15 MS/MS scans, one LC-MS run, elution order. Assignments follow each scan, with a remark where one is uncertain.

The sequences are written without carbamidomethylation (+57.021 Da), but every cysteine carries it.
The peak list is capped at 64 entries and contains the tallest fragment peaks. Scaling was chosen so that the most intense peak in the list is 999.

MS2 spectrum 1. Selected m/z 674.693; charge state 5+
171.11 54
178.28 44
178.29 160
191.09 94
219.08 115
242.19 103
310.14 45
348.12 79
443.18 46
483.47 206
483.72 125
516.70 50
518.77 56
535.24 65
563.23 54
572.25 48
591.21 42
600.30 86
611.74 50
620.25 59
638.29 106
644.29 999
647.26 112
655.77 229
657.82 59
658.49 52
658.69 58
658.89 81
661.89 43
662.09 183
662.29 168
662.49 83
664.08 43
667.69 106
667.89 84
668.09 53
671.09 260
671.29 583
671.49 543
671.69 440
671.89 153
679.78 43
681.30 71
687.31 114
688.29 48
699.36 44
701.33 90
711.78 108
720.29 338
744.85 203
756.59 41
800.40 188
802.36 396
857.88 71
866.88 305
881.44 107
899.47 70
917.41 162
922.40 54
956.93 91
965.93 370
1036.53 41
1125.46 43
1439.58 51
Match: M[+15.9949]AEENKW[+3.9949]TDNAEPTEDSSDYHVTTSQHAR
Confidence in the match: high, 85%
Other possibilities: none
Modifications: oxidation on M1 and oxidation to kynurenine on W7 | Neutral mass: 3368.429 Da | Order not fixed by the main ion series: M1-A2, E4-N5, K6-D9, T24-R29
Peak labels: a2+ = 191.09, b2+ = 219.08, b3+ = 348.12, int(PTED) = 443.18, y9++ = 518.77, y14+++ = 535.24, b9++ = 563.23, b5+ = 591.21, y10++ = 600.30, b10-NH3++ = 611.74, b10++ = 620.25, y17+++ = 644.29, b11-NH3++ = 647.26, b11++ = 655.77, y11++ = 657.82, precursor-CH4SO^5 = 661.89, precursor-H2O^5 = 671.09, precursor-NH3^5 = 671.29, precursor-NH3^5 isotope = 671.49, precursor-NH3^5 2nd isotope = 671.69, precursor-NH3^5 3rd isotope = 671.89, y18+++ = 687.31, y6+ = 699.36, y12++ = 701.33, b12-NH3++ = 711.78, b12++ = 720.29, y13++ = 744.85, y7+ = 800.40, y14++ = 802.36, y15-H2O++ = 857.88, y15++ = 866.88, y8+ = 899.47, y16++ = 917.41, y17-H2O++ = 956.93, y17++ = 965.93, y9+ = 1036.53, b9+ = 1125.46, b12+ = 1439.58

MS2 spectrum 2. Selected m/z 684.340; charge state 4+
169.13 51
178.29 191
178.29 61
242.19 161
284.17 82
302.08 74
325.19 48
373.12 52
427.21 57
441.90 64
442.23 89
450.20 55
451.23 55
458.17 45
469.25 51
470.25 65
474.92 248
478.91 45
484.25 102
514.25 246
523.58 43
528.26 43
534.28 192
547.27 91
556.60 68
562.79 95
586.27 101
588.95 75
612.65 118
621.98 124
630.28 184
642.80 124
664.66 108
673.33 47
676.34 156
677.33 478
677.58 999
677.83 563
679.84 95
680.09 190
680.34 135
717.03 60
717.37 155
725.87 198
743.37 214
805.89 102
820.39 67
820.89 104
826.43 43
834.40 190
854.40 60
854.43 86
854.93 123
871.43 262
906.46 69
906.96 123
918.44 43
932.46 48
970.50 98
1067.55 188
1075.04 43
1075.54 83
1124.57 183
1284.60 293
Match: M[+15.9949]E[-18.0106]AAGKPTDKPNLVCGPVQICWHK
Confidence in the match: moderate, 75%
Other possibilities: M[+15.9949]EAAGKPTD[-18.0106]KPNLVCGPVQICWHK (very low, 5%)
Neutral mass: 2733.331 Da
Peak labels, assuming the first: y2+ = 284.17, int(PNL) = 325.19, int(KPTD) = 442.23, b9++ = 450.20, b13+++ = 451.23, b5+ = 458.17, y3+ = 470.25, b14+++ = 484.25, b10++ = 514.25, y8++ = 534.28, b16+++ = 556.60, y9++ = 562.79, b6+ = 586.27, b17+++ = 588.95, b18+++ = 621.98, y4+ = 630.28, y10++ = 642.80, b19+++ = 664.66, b13++ = 676.34, precursor-H2O++++ = 679.84, precursor-NH3++++ = 680.09, precursor-NH3++++ isotope = 680.34, y18+++ = 717.03, b14-NH3++ = 717.37, b14++ = 725.87, y5+ = 743.37, b15++ = 805.89, b16++ = 834.40, y6-NH3+ = 854.40, y14++ = 854.43, y14++ isotope = 854.93, y6+ = 871.43, b18++ = 932.46, y7+ = 970.50, y8+ = 1067.55, y18++ = 1075.04, y18++ isotope = 1075.54, y9+ = 1124.57, y10+ = 1284.60

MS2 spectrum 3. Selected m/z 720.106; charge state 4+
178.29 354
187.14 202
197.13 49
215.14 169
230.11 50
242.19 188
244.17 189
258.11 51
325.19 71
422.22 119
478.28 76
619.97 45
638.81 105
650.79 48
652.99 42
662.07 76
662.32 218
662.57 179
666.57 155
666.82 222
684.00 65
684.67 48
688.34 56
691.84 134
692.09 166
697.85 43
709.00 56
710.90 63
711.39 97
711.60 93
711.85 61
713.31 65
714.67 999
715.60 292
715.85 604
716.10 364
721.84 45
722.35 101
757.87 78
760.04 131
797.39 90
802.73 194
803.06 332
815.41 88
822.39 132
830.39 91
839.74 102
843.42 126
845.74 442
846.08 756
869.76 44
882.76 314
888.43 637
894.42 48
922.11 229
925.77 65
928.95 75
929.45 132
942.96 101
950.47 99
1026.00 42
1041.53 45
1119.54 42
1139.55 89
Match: LTQEQLDNFRQEVHGN[-17.0265]GLSSYPHPK
Confidence in the match: moderate, 70%
Other possibilities: none
Neutral mass: 2876.395 Da
Peak labels: a2+ = 187.14, b2-H2O+ = 197.13, b2+ = 215.14, y2+ = 244.17, b3-H2O+ = 325.19, y4+ = 478.28, y12++ = 638.81, y23++++ = 666.57, y23++++ isotope = 666.82, y18+++ = 684.00, y13++ = 688.34, y24++++ = 691.84, y24++++ isotope = 692.09, precursor-H2O++++ = 715.60, precursor-NH3++++ = 715.85, precursor-NH3++++ isotope = 716.10, y19+++ = 722.35, y20+++ = 760.04, y7-H2O+ = 797.39, y21+++ = 802.73, y21+++ isotope = 803.06, y7+ = 815.41, y22+++ = 845.74, y22+++ isotope = 846.08, y23+++ = 888.43, y24+++ = 922.11, y11+ = 1139.55

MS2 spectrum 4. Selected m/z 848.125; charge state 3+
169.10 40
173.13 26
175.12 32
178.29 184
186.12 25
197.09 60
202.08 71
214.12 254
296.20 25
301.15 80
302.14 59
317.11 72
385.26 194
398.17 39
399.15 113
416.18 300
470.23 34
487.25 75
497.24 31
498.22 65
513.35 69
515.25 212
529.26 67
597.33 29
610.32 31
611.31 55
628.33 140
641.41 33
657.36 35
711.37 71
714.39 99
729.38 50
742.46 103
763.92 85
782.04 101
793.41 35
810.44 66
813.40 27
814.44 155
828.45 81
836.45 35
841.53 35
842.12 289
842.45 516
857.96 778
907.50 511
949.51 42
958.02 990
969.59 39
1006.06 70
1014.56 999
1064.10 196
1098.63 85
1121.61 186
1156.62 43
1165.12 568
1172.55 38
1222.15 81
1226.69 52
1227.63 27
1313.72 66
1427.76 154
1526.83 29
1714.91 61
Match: no reliable match
Neutral mass: 2541.353 Da

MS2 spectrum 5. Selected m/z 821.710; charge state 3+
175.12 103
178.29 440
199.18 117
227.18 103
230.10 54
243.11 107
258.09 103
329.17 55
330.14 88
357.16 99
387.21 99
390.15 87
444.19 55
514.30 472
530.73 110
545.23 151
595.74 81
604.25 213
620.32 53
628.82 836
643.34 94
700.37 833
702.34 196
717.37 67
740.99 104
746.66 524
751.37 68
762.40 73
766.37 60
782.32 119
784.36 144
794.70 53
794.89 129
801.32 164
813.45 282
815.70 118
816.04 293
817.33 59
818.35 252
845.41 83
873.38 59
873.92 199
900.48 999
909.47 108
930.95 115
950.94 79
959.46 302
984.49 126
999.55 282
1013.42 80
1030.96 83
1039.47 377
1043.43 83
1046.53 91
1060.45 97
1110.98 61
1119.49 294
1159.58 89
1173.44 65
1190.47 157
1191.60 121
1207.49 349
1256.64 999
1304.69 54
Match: SNQNTCINQM[+15.9949]PCVSLGEPVE[+14.0157]R
Confidence in the match: high, 85%
Other possibilities: none
Modifications: oxidation on M10 and methylation on E20 | Neutral mass: 2462.108 Da | Order not fixed by the main ion series: S1-Q3, C6-I7, P18-E20
Peak labels: y1+ = 175.12, int(PC-CO) = 230.10, int(NQ) = 243.11, int(PC) = 258.09, b3+ = 330.14, int(PCV) = 357.16, int(NQM[+15.9949]) = 390.15, b4+ = 444.19, y4+ = 514.30, b5+ = 545.23, y11++ = 628.82, y5+ = 643.34, y6+ = 700.37, y12++ = 702.34, y13++ = 766.37, b7-NH3+ = 801.32, y7+ = 813.45, precursor-H2O+++ = 815.70, precursor-NH3+++ = 816.04, b7+ = 818.35, y8+ = 900.48, y16-H2O++ = 950.94, y9+ = 999.55, b9-NH3+ = 1043.43, b9+ = 1060.45, y10+ = 1159.58, b10-NH3+ = 1190.47, b10+ = 1207.49, y11+ = 1256.64

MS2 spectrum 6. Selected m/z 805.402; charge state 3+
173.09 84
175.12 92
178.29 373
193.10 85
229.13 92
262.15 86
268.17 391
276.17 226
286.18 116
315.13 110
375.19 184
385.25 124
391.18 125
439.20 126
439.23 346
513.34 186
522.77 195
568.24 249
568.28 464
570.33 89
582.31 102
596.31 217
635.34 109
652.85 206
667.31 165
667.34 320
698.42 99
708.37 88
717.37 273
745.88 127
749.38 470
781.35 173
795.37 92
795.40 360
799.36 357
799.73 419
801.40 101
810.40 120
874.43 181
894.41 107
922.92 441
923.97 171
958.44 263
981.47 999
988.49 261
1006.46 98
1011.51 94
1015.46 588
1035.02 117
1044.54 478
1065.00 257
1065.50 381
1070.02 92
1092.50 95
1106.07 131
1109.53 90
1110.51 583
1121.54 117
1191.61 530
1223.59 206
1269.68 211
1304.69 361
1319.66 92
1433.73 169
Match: KATIVNAGSSDFLEGEQVEYSR[+14.0157]
Confidence in the match: low, 55%
Other possibilities: KATIVNAGSSDFLEGEQVE[+14.0157]YSR (very low, 30%)
Neutral mass: 2413.184 Da
Peak labels, assuming the first: int(AT) = 173.09, int(ATI-H2O) = 268.17, y2+ = 276.17, int(ATI) = 286.18, int(GEQ) = 315.13, int(ATIV) = 385.25, y3+ = 439.23, b5+ = 513.34, b11++ = 522.77, y4+ = 568.28, b12++ = 596.31, b13++ = 652.85, y5+ = 667.34, b7+ = 698.42, b14-H2O++ = 708.37, b14++ = 717.37, b15++ = 745.88, y6+ = 795.40, precursor-NH3+++ = 799.73, b16-H2O++ = 801.40, b16++ = 810.40, b17++ = 874.43, y16++ = 894.41, b18++ = 923.97, y8+ = 981.47, b19++ = 988.49, b11+ = 1044.54, b20++ = 1070.02, y9-H2O+ = 1092.50, y9+ = 1110.51, b12+ = 1191.61, y10+ = 1223.59, b13+ = 1304.69, b14+ = 1433.73

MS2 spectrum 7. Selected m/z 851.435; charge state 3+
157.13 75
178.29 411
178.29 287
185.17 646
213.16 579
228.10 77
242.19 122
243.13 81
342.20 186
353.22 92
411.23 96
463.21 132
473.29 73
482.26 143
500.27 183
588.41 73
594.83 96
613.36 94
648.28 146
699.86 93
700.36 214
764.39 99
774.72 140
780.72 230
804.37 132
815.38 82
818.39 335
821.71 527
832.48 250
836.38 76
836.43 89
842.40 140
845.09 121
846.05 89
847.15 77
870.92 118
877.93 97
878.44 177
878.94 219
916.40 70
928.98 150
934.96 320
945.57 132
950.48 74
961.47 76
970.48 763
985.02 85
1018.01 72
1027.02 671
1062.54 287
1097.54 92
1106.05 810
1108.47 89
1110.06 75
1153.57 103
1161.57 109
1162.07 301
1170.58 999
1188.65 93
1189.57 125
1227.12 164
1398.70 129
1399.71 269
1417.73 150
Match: no reliable match
Neutral mass: 2551.283 Da

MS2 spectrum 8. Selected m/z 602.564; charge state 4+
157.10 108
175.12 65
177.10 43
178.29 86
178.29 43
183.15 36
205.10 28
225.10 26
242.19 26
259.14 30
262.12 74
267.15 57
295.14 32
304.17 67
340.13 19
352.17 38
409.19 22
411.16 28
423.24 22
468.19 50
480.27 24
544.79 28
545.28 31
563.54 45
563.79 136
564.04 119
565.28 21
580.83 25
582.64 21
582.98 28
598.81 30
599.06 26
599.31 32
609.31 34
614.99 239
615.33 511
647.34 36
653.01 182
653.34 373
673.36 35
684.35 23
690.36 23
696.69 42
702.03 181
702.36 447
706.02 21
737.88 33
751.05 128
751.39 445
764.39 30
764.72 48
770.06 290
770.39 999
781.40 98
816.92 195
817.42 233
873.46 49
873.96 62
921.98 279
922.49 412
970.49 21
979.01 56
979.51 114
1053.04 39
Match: no peptide assigned
Neutral mass: 2406.227 Da

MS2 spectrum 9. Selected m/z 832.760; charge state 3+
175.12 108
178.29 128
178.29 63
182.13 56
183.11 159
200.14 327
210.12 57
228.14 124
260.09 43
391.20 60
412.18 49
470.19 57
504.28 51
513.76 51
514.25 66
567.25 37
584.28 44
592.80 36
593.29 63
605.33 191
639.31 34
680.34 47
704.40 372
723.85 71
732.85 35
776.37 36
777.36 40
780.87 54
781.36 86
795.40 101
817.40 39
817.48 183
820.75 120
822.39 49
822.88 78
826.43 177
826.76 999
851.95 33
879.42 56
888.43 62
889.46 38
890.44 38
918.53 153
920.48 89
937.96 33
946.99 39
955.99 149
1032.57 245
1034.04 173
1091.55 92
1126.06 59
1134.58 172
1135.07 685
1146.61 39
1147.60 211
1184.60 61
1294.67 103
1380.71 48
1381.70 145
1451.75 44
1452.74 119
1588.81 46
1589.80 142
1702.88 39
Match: QVSDGVAHIHASFN[+0.9840]NTIVTITDR
Confidence in the match: very high, 98%
Other possibilities: none
Modifications: deamidation on N14 | Neutral mass: 2495.258 Da | Order not fixed by the main ion series: G5-V6, T21-D22
Peak labels: y1+ = 175.12, a2+ = 200.14, b2-H2O+ = 210.12, b2+ = 228.14, int(SDG) = 260.09, y3+ = 391.20, b4-H2O+ = 412.18, b5-NH3+ = 470.19, y4+ = 504.28, b10-H2O++ = 513.76, b10-NH3++ = 514.25, b12-H2O++ = 592.80, b12-NH3++ = 593.29, y5+ = 605.33, b7-H2O+ = 639.31, y6+ = 704.40, b14-H2O++ = 723.85, b14++ = 732.85, b8-H2O+ = 776.37, b8-NH3+ = 777.36, b15-H2O++ = 780.87, b15-NH3++ = 781.36, y14++ = 795.40, y7+ = 817.48, precursor-H2O+++ = 826.76, y15++ = 851.95, b17-NH3++ = 888.43, b9-H2O+ = 889.46, b9-NH3+ = 890.44, y8+ = 918.53, y16++ = 920.48, b18-NH3++ = 937.96, y17-H2O++ = 946.99, y17++ = 955.99, y9+ = 1032.57, y19++ = 1034.04, y20++ = 1091.55, y21-H2O++ = 1126.06, y21++ = 1135.07, y10+ = 1147.60, y22++ = 1184.60, y11+ = 1294.67, y12+ = 1381.70, y13+ = 1452.74, y14+ = 1589.80, y15+ = 1702.88

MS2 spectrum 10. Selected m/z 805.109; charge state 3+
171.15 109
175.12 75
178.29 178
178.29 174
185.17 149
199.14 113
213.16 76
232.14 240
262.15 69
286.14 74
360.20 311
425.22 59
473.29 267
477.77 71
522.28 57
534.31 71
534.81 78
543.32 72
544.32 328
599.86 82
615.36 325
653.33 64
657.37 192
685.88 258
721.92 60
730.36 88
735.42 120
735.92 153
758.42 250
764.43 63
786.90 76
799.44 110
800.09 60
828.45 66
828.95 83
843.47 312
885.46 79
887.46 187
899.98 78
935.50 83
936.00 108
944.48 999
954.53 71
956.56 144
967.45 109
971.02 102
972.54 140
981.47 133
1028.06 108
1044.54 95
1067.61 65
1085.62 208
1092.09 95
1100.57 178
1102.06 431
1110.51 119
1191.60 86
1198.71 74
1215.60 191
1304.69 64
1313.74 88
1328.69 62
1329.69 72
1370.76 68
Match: VVINKDTTTIIDGVGEE[+14.0157]AAIQGR
Confidence in the match: high, 90%
Other possibilities: none
Modifications: methylation on E17 | Neutral mass: 2412.305 Da | Order not fixed by the main ion series: I3-T9
Peak labels: a2+ = 171.15, y1+ = 175.12, int(VI-CO) = 185.17, b2+ = 199.14, int(VI) = 213.16, y2+ = 232.14, int(IDG) = 286.14, y3+ = 360.20, y4+ = 473.29, b9-H2O++ = 477.77, y10++ = 522.28, b10-H2O++ = 534.31, b10-H2O++ isotope = 534.81, b10++ = 543.32, y5+ = 544.32, b11++ = 599.86, y6+ = 615.36, b12++ = 657.37, b13++ = 685.88, b14++ = 735.42, b14++ isotope = 735.92, y7+ = 758.42, precursor-NH3+++ = 799.44, b16++ = 828.45, b16++ isotope = 828.95, y8+ = 887.46, b17++ = 899.98, b18++ = 935.50, b18++ isotope = 936.00, y9+ = 944.48, b9-H2O+ = 954.53, b19++ = 971.02, b9+ = 972.54, b10-H2O+ = 1067.61, b10+ = 1085.62, y11+ = 1100.57, b11+ = 1198.71, y12+ = 1215.60, b12+ = 1313.74, y13+ = 1328.69, y13+ isotope = 1329.69, b13+ = 1370.76

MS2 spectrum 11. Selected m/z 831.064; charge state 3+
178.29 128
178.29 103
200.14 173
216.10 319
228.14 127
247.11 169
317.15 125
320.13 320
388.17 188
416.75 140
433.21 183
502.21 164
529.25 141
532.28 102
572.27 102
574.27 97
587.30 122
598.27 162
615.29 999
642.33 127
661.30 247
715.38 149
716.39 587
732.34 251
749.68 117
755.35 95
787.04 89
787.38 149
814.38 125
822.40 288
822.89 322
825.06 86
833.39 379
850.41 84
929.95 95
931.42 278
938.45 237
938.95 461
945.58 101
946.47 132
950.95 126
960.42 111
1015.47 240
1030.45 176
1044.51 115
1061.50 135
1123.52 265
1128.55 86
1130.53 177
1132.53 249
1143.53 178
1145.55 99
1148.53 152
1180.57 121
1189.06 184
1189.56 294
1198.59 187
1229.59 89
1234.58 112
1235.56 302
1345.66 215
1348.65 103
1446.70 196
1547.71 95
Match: NLCNIPCSALLSSDITASVN[-17.0265]CAK
Confidence in the match: moderate, 70%
Other possibilities: none
Neutral mass: 2490.170 Da
Peak labels: a2+ = 200.14, b2+ = 228.14, b3+ = 388.17, b4+ = 502.21, int(PCSAL) = 529.25, y5+ = 574.27, a5+ = 587.30, b5-NH3+ = 598.27, b5+ = 615.29, int(PCSALL) = 642.33, y6+ = 661.30, y7+ = 732.34, y21+++ = 755.35, precursor-H2O+++ = 825.06, y8+ = 833.39, y18-H2O++ = 929.95, y18++ = 938.95, y9+ = 946.47, b9+ = 1030.45, y10+ = 1061.50, y21-H2O++ = 1123.52, y11-H2O+ = 1130.53, y21++ = 1132.53, b10+ = 1143.53, y11+ = 1148.53, y22-NH3++ = 1180.57, y22++ = 1189.06, y22++ isotope = 1189.56, y12+ = 1235.56, y13+ = 1348.65

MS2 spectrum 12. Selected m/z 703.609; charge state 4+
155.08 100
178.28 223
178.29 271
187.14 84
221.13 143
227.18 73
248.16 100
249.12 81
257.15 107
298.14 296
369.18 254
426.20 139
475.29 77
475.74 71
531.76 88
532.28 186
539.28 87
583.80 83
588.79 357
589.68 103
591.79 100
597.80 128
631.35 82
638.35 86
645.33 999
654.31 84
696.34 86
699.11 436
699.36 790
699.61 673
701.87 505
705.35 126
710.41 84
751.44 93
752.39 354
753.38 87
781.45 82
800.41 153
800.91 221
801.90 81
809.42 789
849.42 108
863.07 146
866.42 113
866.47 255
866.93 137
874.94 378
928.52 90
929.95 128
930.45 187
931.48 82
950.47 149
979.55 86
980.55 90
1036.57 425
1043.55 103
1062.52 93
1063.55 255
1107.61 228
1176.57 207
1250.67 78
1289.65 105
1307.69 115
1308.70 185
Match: IE[+14.0157]KDWYTLMNTIINGSASEADAARK
Confidence in the match: very low, 35%
Other possibilities: none
Neutral mass: 2810.407 Da
Peak labels: int(II) = 227.18, b2+ = 257.15, b7++ = 475.74, y11++ = 531.76, b8++ = 532.28, y12++ = 588.79, b9++ = 597.80, y6+ = 631.35, y13++ = 645.33, b11-H2O++ = 696.34, precursor-H2O++++ = 699.11, precursor-NH3++++ = 699.36, precursor-NH3++++ isotope = 699.61, y14++ = 701.87, b11++ = 705.35, y15++ = 752.39, y16-H2O++ = 800.41, y16-NH3++ = 800.91, y16++ = 809.42, b6+ = 849.42, y17-NH3++ = 866.42, y17-NH3++ isotope = 866.93, y17++ = 874.94, y18++ = 931.48, b7+ = 950.47, y11+ = 1062.52, b8+ = 1063.55, y12+ = 1176.57, y13+ = 1289.65

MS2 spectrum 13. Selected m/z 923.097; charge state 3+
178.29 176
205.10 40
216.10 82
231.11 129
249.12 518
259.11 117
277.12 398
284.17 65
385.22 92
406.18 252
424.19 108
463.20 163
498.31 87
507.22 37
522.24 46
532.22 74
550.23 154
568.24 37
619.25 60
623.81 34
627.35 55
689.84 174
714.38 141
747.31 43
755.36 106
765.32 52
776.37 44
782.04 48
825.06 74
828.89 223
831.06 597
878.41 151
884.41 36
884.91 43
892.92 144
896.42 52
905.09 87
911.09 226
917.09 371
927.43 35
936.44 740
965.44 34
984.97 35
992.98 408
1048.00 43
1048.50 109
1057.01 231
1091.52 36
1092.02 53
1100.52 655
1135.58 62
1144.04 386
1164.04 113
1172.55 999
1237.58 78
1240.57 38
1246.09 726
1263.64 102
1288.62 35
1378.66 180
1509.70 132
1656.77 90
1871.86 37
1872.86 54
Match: EFFGSSQLSQFMDQN[-17.0265]NPLSEITHK
Confidence in the match: very low, 35%
Other possibilities: EFFGSSQLSQFMDQNN[-17.0265]PLSEITHK (very low, 35%)
Neutral mass: 2766.269 Da
Peak labels, assuming the first: int(FG) = 205.10, int(SQ) = 216.10, a2+ = 249.12, b2-H2O+ = 259.11, b2+ = 277.12, y2+ = 284.17, y3+ = 385.22, b3-H2O+ = 406.18, b3+ = 424.19, b4-H2O+ = 463.20, y4+ = 498.31, b5-H2O+ = 550.23, b5+ = 568.24, y11-NH3++ = 623.81, y5+ = 627.35, y12++ = 689.84, y6+ = 714.38, y13++ = 755.36, b7-H2O+ = 765.32, y21+++ = 782.04, y14++ = 828.89, y22+++ = 831.06, b8-H2O+ = 878.41, y15-NH3++ = 884.41, y15-NH3++ isotope = 884.91, y15++ = 892.92, b8+ = 896.42, precursor-H2O+++ = 917.09, y16-H2O++ = 927.43, y16++ = 936.44, b9-H2O+ = 965.44, y17++ = 992.98, y18-H2O++ = 1048.00, y18-NH3++ = 1048.50, y18++ = 1057.01, y19-H2O++ = 1091.52, y19-NH3++ = 1092.02, y19++ = 1100.52, y10+ = 1135.58, y20++ = 1144.04, y21-NH3++ = 1164.04, y21++ = 1172.55, y22-NH3++ = 1237.58, b11-H2O+ = 1240.57, y22++ = 1246.09, y11+ = 1263.64, y12+ = 1378.66, y13+ = 1509.70, y14+ = 1656.77, y16+ = 1871.86, y16+ isotope = 1872.86

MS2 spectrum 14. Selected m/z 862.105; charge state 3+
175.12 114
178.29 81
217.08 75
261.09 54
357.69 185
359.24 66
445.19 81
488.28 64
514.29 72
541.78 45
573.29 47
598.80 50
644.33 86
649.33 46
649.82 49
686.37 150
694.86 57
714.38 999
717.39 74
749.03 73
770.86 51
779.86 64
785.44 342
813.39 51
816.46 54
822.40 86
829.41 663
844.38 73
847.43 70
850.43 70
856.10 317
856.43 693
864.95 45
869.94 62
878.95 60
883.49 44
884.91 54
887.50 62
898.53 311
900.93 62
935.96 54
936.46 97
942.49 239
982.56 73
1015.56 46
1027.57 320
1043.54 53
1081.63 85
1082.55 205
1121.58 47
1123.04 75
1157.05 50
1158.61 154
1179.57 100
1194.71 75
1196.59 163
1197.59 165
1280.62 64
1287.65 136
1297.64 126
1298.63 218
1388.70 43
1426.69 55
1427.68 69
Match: TDLDKLVIEMETNGT[-18.0106]IDPEEAIR
Confidence in the match: moderate, 70%
Other possibilities: none
Neutral mass: 2583.293 Da
Peak labels: y1+ = 175.12, b2+ = 217.08, int(EM) = 261.09, y6++ = 357.69, y3+ = 359.24, b4+ = 445.19, y4+ = 488.28, b9++ = 514.29, y10++ = 541.78, b5+ = 573.29, y11++ = 598.80, b11++ = 644.33, y12++ = 649.33, y12++ isotope = 649.82, b6+ = 686.37, b12++ = 694.86, y6+ = 714.38, y14-NH3++ = 770.86, b7+ = 785.44, b15-NH3++ = 813.39, y7+ = 829.41, precursor-H2O+++ = 856.10, precursor-NH3+++ = 856.43, b16-NH3++ = 869.94, b8+ = 898.53, b17++ = 935.96, b17++ isotope = 936.46, y8+ = 942.49, b9+ = 1027.57, y10+ = 1082.55, b10+ = 1158.61, y11-NH3+ = 1179.57, y11+ = 1196.59, y12-NH3+ = 1280.62, b11+ = 1287.65, y12+ = 1297.64, b12+ = 1388.70, y13+ = 1426.69

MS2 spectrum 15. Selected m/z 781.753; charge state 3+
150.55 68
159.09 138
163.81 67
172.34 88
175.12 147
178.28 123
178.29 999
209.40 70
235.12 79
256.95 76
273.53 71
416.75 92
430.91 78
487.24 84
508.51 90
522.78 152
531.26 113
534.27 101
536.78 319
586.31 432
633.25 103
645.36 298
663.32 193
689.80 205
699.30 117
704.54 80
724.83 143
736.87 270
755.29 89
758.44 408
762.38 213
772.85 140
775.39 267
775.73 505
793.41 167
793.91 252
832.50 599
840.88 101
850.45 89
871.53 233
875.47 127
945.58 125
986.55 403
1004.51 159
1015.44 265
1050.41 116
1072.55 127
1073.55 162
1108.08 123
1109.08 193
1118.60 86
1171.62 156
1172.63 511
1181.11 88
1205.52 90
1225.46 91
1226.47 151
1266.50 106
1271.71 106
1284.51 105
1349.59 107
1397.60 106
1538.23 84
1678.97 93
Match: no reliable match
Neutral mass: 2342.237 Da

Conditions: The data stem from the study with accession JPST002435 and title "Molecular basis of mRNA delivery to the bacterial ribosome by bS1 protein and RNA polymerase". Sample from Escherichia coli. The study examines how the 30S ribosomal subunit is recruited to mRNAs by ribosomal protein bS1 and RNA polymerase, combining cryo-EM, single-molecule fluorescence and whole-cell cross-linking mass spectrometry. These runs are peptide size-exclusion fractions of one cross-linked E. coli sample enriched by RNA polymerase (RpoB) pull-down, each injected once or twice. Whole-cell cross-linking of E. coli, RpoB pull-down, digestion, peptide size-exclusion chromatography fractionation; LC-MS/MS on Orbitrap Fusion Lumos. Sample details: fraction: peptide SEC fraction 8. Proteins were subjected to digestion with trypsin. Recorded with HCD fragmentation (instrument: Orbitrap Fusion Lumos).